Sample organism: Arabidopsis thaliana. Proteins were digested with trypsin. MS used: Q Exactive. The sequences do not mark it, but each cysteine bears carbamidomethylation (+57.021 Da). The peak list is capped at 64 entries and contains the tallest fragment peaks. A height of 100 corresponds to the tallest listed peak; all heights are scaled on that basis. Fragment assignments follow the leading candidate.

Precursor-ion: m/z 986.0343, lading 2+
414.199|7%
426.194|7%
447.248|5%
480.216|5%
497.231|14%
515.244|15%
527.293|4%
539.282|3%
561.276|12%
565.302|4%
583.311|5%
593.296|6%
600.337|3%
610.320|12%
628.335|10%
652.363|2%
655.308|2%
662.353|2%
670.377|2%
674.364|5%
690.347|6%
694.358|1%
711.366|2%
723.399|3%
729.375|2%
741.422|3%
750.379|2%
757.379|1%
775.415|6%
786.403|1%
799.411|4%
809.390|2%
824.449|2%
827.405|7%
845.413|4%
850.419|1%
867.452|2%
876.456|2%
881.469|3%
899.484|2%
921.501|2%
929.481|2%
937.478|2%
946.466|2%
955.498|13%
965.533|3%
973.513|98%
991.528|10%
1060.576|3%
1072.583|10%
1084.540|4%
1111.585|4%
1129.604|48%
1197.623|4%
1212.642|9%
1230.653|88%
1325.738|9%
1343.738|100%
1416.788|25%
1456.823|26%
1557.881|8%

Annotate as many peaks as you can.
561.276: y4, 674.364: y5, 775.415: y6, 876.456: y7, 973.513: y8, 1072.583: y9, 1129.604: y10, 565.302: y10++, 1230.653: y11, 1343.738: y12, 1456.823: y13, 1557.881: y14, 414.199: b4, 515.244: b5, 628.335: b6, 741.422: b7, 899.484: b9, 955.498: y8-H2O, 1111.585: y10-H2O, 1212.642: y11-H2O, 1325.738: y12-H2O, 497.231: b5-H2O, 610.320: b6-H2O, 723.399: b7-H2O, 824.449: b8-H2O, 881.469: b9-H2O, 600.337: a6, 690.347: int. PTTINY

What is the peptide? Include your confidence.
ALNDTIITGVPTTINYHK, probability 99%

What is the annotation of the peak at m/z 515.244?
m/z 515.244, ion b5, the first 5 residues (ALNDT), charge 1+.